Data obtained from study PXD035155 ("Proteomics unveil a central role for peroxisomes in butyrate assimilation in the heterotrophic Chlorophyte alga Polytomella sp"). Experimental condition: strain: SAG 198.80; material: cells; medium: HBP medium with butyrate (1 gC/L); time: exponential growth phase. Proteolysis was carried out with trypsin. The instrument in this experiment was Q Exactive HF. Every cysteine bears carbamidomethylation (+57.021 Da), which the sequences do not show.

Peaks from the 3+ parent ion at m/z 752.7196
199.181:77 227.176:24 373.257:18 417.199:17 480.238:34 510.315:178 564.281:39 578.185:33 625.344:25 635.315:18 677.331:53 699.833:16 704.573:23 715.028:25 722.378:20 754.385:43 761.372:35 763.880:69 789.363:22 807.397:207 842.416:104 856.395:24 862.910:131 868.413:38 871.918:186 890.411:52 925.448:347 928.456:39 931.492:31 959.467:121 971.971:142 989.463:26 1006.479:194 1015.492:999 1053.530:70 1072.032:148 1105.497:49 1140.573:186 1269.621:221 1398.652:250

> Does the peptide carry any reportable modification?
Negative.

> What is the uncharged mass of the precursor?
It is 2255.137 Da, since (m/z − 1.00728) × 3 gives that value.

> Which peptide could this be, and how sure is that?
IISSIESKEESKGNEDHVVR
Reliability: very high, 99%

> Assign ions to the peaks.
| m/z | ion |
|---|---|
| 1015.492 | y18(2+) |
| 925.448 | y8 |
| 1398.652 | y12 |
| 1269.621 | y11 |
| 807.397 | y14(2+) |
| 1006.479 | y18-18(2+) |
| 1140.573 | y10 |
| 871.918 | y15(2+) |
| 510.315 | y4 |
| 1072.032 | y19(2+) |
| 971.971 | y17(2+) |
| 862.910 | y15-18(2+) |
| 199.181 | a2 |
| 1053.530 | y9 |
| 763.880 | y13(2+) |
| 677.331 | y18(3+) |
| 754.385 | y6 |
| 928.456 | y16(2+) |
| 868.413 | y7 |
| 625.344 | y5 |
| 715.028 | y19(3+) |
| 227.176 | b2 |
| 635.315 | y11(2+) |
| 373.257 | y3 |
| 417.199 | int(SSIE) |
| 699.833 | y12(2+) |